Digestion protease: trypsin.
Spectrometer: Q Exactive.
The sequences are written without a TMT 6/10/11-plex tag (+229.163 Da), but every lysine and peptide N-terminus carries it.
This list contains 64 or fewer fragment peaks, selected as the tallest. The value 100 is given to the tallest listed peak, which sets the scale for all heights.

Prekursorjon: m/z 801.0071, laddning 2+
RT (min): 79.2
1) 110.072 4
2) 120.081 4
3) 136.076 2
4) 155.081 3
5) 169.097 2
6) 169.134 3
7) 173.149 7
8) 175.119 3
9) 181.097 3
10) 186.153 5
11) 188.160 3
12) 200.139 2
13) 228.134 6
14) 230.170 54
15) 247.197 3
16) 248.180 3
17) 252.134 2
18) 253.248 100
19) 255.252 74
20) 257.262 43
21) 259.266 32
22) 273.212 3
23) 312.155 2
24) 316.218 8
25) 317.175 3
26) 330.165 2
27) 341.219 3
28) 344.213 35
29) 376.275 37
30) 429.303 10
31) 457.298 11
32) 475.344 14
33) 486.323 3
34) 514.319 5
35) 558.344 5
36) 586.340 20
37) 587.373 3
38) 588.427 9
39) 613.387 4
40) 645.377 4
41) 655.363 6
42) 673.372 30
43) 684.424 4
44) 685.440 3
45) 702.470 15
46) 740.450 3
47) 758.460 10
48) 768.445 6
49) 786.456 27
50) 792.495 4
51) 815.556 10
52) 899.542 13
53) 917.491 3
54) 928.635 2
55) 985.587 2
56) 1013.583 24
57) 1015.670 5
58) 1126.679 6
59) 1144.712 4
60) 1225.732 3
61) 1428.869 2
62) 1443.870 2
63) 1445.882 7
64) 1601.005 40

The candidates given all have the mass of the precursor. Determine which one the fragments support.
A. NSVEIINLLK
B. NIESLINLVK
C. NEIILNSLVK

B
How many b and y ions does each candidate match? 3 for A, 16 for B and 9 for C.

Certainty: 0.99
Ions assigned: 230.170 [intact tag], 312.155 [int(IES-H2O)], 316.218 [a1], 330.165 [int(IES)], 341.219 [int(LIN)], 344.213 [b1], 376.275 [y1], 429.303 [a2], 457.298 [b2], 475.344 [y2], 558.344 [a3], 586.340 [b3], 588.427 [y3], 645.377 [a4], 655.363 [b4-H2O], 673.372 [b4], 685.440 [y4-NH3], 702.470 [y4], 758.460 [a5], 768.445 [b5-H2O], 786.456 [b5], 792.495 [prec-NH3++], 815.556 [y5], 899.542 [b6], 928.635 [y6], 985.587 [a7], 1013.583 [b7], 1015.670 [y7], 1144.712 [y8], 1225.732 [b9], 1601.005 [prec]